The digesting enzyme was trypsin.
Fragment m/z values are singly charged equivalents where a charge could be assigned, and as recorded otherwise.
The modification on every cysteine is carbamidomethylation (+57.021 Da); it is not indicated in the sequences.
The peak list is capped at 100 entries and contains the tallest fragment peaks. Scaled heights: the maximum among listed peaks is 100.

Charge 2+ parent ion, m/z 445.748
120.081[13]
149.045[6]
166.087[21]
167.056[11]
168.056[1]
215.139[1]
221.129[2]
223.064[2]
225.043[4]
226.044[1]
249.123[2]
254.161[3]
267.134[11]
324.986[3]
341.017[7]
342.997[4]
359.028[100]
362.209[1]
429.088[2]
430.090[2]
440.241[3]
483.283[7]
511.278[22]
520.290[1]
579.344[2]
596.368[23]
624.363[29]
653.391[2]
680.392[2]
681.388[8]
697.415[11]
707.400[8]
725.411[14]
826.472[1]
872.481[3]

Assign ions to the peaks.
166.087	y1 +F
267.134	y2 +T
254.161	b2 +RP
440.241	b3 +W
511.278	b4 +A
624.363	b5 +L
725.411	b6 +T
249.123	y2-H2O
362.209	y3-H2O
707.400	b6-H2O
483.283	a4
596.368	a5
697.415	a6
120.081	F immonium

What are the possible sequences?
RPWALTF
Est. probability: 98%